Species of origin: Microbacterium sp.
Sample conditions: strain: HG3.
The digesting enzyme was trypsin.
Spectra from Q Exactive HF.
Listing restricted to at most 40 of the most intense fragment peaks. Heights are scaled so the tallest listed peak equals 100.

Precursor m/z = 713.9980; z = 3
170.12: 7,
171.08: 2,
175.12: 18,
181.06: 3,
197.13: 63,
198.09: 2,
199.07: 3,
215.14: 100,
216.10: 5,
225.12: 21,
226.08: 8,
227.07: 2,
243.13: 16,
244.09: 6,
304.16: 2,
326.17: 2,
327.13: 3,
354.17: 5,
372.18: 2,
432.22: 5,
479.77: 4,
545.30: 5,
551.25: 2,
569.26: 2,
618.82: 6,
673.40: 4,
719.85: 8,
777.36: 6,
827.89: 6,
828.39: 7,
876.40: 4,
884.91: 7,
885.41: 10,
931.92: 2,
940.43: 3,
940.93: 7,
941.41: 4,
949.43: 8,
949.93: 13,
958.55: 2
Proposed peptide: EIENTDSDYDREKLQER
Match confidence: 0.99
Formula: C87H138N26O37
Theoretical neutral mass: 2138.9716 Da
Precursor mass error: +0.3 ppm
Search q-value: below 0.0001
Observed mass: 2138.972 Da
Assignments: [(175.12, "y1"), (198.09, "internal NT-18"), (215.14, "a2"), (216.10, "internal NT"), (225.12, "b2-18"), (226.08, "internal EN-18"), (243.13, "b2"), (244.09, "internal EN"), (304.16, "y2"), (354.17, "b3-18"), (372.18, "b3"), (432.22, "y3"), (479.77, "y7^2+"), (545.30, "y4"), (569.26, "b5-18"), (618.82, "y9^2+"), (673.40, "y5"), (719.85, "y11^2+"), (777.36, "y12^2+"), (827.89, "y13^2+"), (828.39, "y13^2+ isotope"), (876.40, "y14-17^2+"), (884.91, "y14^2+"), (885.41, "y14^2+ isotope"), (940.43, "y15-18^2+"), (949.43, "y15^2+"), (949.93, "y15^2+ isotope"), (958.55, "y7")]